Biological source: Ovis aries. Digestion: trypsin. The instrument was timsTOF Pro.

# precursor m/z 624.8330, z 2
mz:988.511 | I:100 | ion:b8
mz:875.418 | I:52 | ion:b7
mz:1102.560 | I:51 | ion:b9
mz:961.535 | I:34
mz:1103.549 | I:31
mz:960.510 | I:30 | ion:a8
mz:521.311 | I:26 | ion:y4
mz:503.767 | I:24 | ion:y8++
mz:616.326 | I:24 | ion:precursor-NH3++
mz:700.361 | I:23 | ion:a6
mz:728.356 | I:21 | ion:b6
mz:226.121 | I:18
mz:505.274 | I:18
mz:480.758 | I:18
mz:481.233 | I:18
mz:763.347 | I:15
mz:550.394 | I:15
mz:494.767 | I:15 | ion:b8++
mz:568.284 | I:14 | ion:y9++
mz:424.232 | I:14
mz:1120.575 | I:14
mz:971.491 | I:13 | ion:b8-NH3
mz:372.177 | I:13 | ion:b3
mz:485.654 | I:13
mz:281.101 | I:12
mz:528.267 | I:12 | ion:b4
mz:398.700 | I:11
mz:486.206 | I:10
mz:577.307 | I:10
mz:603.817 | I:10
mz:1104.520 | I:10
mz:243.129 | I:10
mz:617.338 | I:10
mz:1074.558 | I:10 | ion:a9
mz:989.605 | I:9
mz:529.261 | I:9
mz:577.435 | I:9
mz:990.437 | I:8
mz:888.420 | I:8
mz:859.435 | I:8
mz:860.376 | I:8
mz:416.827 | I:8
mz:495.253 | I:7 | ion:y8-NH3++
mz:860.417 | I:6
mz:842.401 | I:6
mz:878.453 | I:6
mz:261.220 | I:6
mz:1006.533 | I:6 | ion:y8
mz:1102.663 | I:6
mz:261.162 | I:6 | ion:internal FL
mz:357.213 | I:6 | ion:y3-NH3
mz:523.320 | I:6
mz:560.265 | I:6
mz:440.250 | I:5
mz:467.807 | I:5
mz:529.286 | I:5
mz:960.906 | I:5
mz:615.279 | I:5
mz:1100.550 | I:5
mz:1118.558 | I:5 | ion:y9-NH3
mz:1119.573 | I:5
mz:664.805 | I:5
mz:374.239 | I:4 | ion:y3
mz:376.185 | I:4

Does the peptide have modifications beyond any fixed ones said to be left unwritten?
Nope.

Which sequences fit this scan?
IEERAEFLNK
Chance of being right: 0.99

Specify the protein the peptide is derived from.
Caldesmon 1 (CALD1, A0AC11AMB6), residues 637 to 646; it is shared, with other genes numbering 1.

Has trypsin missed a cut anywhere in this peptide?
Uncut after R4; total 1.

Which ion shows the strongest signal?
The ion b8 accounts for m/z 988.511: the first 8 residues (IEERAEFL), charge 1+.

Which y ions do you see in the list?
y3, y4, y8 and y9.